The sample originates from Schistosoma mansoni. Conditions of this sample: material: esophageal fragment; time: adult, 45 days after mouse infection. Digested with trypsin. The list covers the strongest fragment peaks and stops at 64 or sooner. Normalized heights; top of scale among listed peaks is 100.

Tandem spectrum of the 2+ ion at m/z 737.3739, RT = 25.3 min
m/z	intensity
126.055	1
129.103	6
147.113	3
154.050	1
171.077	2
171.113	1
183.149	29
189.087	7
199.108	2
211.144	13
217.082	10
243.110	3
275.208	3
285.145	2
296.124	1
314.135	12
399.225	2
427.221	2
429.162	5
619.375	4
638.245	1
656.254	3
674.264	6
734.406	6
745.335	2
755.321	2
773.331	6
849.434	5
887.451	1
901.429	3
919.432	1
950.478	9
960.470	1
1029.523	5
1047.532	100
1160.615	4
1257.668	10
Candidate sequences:
1. SEPLPTDDSSAVKK, 0.99
PTMs: none | Chemical formula: C62H104N16O25 | Share of listed intensity explained: 87% | Bond coverage: 9 of 13 | Neutral mass: 1472.733 Da | Residues whose order the peaks leave open: S1-E2, S9-V12
Ions assigned: y1-H2O at 129.103 | y1 at 147.113 | int. AV at 171.113 | int. PL-CO at 183.149 | a2 at 189.087 | int. PT at 199.108 | int. PL at 211.144 | b2 at 217.082 | y2 at 275.208 | b3-H2O at 296.124 | b3 at 314.135 | a4 at 399.225 | b4 at 427.221 | int. PTDD at 429.162 | y6 at 619.375 | y7 at 734.406 | y8 at 849.434 | y9 at 950.478 | y10-H2O at 1029.523 | y10 at 1047.532 | y11 at 1160.615 | y12 at 1257.668